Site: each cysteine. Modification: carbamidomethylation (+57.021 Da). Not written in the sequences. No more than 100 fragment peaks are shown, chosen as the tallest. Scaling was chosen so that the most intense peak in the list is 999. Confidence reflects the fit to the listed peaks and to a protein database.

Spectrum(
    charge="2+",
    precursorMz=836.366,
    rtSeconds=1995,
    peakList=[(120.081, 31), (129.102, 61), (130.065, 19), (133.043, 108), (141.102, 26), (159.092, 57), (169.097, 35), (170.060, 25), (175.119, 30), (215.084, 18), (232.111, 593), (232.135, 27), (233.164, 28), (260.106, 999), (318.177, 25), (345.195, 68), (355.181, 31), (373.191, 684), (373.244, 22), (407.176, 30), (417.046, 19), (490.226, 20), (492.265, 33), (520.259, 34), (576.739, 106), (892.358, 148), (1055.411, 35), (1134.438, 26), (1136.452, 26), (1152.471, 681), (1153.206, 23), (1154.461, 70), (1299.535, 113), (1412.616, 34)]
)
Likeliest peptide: CVLFPYGGCQGN[Deamidated]GNK
Confidence: highly likely
Molecular formula: C71H106N20O23S2; Monoisotopic mass: 1670.7181 Da; Explained intensity: 89%; Bond coverage: 7 of 14; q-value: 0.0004; Taxon: Homo sapiens; Measured neutral mass: 1670.717 Da
Explained peaks:
imm F 120.08
y1-H2O 129.10
a1 133.04
a2 232.11
b2 260.11
y3 318.18
a3 345.20
b3-H2O 355.18
b3 373.19
y5 490.23
a4 492.27
b4 520.26
y11++ 576.74
y9 892.36
y10 1055.41
y11 1152.47
y12 1299.54
y13 1412.62

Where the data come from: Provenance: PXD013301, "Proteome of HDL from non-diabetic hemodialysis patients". Species of origin: Homo sapiens. Sample details: material: HDL from plasma; clinical group: hemodialysis, non-diabetic. Proteolysis: trypsin. Measurements were performed with Q Exactive as the instrument.